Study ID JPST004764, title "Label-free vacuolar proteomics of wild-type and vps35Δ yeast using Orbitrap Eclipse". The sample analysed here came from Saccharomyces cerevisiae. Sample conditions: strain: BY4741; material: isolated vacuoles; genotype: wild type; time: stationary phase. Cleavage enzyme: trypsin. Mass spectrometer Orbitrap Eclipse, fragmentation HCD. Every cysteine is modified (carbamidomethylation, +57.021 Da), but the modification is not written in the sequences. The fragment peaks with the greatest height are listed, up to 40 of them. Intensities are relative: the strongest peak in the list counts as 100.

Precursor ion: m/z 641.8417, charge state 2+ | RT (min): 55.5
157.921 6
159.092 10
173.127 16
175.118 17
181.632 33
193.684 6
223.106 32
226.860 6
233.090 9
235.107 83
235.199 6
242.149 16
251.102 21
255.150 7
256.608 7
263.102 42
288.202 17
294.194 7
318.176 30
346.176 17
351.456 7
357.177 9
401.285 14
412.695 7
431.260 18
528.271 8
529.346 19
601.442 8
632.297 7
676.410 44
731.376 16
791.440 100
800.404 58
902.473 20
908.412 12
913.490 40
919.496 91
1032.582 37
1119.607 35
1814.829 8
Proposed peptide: YSLQDFQILR
Probability: 0.99
PTMs: none; Backbone bonds with an ion: 9 of 9; Protein: cAMP-dependent protein kinase type 1 (TPK1, P06244); Stretches of unproven order: none
Peak annotations:
- 791.440: y6
- 919.496: y7
- 235.107: internal DF-CO
- 676.410: y5
- 263.102: internal DF
- 1032.582: y8
- 1119.607: y9
- 223.106: a2
- 251.102: b2
- 902.473: y7-NH3
- 529.346: y4
- 346.176: b3-H2O
- 288.202: y2
- 175.118: y1
- 242.149: internal LQ
- 401.285: y3
- 233.090: b2-H2O
- 357.177: internal LQD